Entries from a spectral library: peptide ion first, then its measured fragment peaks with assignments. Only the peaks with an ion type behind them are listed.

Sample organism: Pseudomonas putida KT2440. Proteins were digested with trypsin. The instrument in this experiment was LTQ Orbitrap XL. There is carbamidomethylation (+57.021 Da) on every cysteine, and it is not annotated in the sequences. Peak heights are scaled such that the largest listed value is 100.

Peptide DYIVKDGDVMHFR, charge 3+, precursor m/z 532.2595
136.075	36	imm Y
175.118	25	y1
230.126	9	y3++
251.102	100	a2
279.097	36	b2
322.188	9	y2
459.245	34	y3
552.765	49	y9++
590.287	31	y4
602.300	17	y10++
861.399	9	y7
976.429	31	y8
Confidence: firm

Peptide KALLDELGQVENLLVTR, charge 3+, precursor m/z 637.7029
175.119	100	y1
229.117	5	internal LD
244.094	11	internal EN
276.166	13	y2
375.236	41	y3
488.320	66	y4
601.404	13	y5
670.374	20	b6
715.445	61	y6
783.468	18	b7
844.490	67	y7
943.555	23	y8
968.538	56	b9
Confidence: firm

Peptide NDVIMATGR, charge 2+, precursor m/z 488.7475
72.081	42	imm V
86.097	100	imm L/I
104.053	3	imm M
175.119	13	y1
202.082	13	a2
230.076	70	b2
329.144	51	b3
404.222	21	y4
535.263	71	y5
648.349	86	y6
747.409	24	y7
Confidence: firm